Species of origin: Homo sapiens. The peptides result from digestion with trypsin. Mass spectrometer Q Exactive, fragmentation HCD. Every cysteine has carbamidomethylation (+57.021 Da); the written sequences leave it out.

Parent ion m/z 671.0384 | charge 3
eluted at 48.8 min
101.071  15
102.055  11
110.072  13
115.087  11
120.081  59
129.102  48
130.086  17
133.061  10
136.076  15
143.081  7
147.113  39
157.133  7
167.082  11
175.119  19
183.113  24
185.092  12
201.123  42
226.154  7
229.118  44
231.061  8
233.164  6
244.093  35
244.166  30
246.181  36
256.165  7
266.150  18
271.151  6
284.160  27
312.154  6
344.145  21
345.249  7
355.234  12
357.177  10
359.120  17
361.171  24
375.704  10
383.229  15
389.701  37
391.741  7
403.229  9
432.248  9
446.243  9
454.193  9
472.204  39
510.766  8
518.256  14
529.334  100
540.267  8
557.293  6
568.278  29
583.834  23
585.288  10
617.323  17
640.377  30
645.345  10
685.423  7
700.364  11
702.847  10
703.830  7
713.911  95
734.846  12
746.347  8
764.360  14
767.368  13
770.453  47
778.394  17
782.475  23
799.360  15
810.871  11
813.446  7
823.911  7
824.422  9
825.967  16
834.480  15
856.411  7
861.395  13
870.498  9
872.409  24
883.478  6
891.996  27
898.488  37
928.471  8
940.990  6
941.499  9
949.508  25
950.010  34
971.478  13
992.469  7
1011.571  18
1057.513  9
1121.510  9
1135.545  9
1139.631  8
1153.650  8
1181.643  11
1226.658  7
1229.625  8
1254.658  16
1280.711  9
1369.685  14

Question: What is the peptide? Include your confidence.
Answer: LDDQIFLNRNPGVPSVVK
Probability correct: 0.99

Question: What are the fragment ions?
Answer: 147.113 y1 +K, 246.181 y2 +V, 345.249 y3 +V, 529.334 y5 +PS, 685.423 y7 +GV, 782.475 y8 +P, 391.741 y8++, 583.834 y11++ +NRN, 640.377 y12++ +L, 713.911 y13++ +F, 770.453 y14++ +I, 834.480 y15++ +Q, 891.996 y16++ +D, 949.508 y17++ +D, 229.118 b2 +LD, 344.145 b3 +D, 472.204 b4 +Q, 585.288 b5 +I, 1229.625 b10, 129.102 y1-H2O, 130.086 y1-NH3, 256.165 y5-H2O++, 383.229 y8-NH3++, 825.967 y15-NH3++, 940.990 y17-NH3++, 454.193 b4-H2O, 201.123 a2, 557.293 a5, 167.082 int. PS-H2O, 185.092 int. PS, 231.061 int. DD, 244.093 int. DQ, 266.150 int. VPS-H2O, 271.151 int. NR, 284.160 int. VPS, 357.177 int. DQI, 359.120 int. DDQ, 101.071 imm Q, 120.081 imm F, 941.499 y17-NH3++ iso1, 950.010 y17++ iso1